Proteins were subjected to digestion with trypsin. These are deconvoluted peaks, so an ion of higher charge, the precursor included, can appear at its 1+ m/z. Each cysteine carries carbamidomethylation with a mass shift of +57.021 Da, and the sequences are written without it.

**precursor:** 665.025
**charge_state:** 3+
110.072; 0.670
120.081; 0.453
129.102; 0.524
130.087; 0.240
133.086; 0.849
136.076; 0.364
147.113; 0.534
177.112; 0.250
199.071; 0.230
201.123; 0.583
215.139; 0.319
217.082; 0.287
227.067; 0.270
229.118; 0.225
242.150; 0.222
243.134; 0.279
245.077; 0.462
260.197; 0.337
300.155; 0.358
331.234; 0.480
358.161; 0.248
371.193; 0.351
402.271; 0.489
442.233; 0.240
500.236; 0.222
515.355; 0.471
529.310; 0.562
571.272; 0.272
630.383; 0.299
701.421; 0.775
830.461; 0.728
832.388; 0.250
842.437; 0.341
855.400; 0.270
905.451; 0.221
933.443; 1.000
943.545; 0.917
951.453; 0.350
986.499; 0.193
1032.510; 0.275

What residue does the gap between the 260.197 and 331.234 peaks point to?
The gap amounts to 71.037; the matching residue is alanine (A) at residue mass 71.037.

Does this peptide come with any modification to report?
No modification to report.

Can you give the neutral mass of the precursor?
1992.053 Da, obtained as 3 × (m/z − 1.00728).

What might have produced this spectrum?
EDLLQHNTVLEADLAALK
Conf.: 99%

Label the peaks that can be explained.
immonium H at 110.07 | y1-H2O at 129.10 | y1-NH3 at 130.09 | y1 at 147.11 | int(TV) at 201.12 | int(LE-CO) at 215.14 | a2 at 217.08 | b2-H2O at 227.07 | int(DL) at 229.12 | int(LQ) at 242.15 | int(LE) at 243.13 | b2 at 245.08 | y2 at 260.20 | int(ADL) at 300.16 | y3 at 331.23 | b3 at 358.16 | int(ADLA) at 371.19 | y4 at 402.27 | y5 at 515.36 | y6 at 630.38 | y7 at 701.42 | y8 at 830.46 | b7-H2O at 832.39 | b8-H2O at 933.44 | y9 at 943.55 | b8 at 951.45 | b9-H2O at 1032.51

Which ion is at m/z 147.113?
Identity of m/z 147.113: y1 - the last residue (K), charge 1+.